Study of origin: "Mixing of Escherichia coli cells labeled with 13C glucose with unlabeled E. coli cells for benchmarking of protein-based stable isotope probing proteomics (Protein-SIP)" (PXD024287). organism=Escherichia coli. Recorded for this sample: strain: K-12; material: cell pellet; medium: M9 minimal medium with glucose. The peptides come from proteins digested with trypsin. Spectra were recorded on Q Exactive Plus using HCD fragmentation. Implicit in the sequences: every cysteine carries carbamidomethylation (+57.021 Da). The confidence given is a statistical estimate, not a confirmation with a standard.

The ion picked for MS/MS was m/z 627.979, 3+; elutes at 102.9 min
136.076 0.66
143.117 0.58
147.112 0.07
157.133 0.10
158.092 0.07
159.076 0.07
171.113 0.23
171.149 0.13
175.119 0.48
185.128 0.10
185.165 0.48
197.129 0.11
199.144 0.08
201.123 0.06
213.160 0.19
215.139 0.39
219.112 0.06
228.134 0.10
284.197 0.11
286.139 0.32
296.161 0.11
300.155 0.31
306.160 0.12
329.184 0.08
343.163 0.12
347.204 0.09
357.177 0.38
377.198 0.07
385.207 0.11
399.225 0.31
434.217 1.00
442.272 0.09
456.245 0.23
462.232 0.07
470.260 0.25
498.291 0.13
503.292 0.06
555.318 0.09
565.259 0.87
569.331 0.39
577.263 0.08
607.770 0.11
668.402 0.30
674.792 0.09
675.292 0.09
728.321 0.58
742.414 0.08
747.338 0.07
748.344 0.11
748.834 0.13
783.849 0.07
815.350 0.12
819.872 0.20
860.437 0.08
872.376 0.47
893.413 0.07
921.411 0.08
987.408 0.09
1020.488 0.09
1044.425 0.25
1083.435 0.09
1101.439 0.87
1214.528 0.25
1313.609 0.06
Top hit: GIDALVVIGGDGSYMGAMR
Match probability: 99%
Could also be: none close
Mods: none | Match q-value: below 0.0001 | From protein: ATP-dependent 6-phosphofructokinase isozyme 1 (pfkA, P0A797) | Protein's organism: Escherichia coli | Stretches of unproven order: G1-I2
Peak identities:
mz,ion
175.119,y1
306.160,y2
377.198,y3
434.217,y4
565.259,y5
728.321,y6
815.350,y7
872.376,y8
987.408,y9
1044.425,y10
1101.439,y11
1214.528,y12
607.770,y12²⁺
1313.609,y13
171.113,b2
286.139,b3
357.177,b4
470.260,b5
569.331,b6
668.402,b7
158.092,y1-NH3
1083.435,y11-H2O
143.117,a2
329.184,a4
157.133,int(AL-CO)
171.149,int(VV-CO)
185.128,int(AL)
185.165,int(LV-CO)
199.144,int(VV)
213.160,int(LV)
228.134,int(IGG)
284.197,int(ALV)
300.155,int(IDA)
343.163,int(IGGD)
399.225,int(DALV)
136.076,Y immonium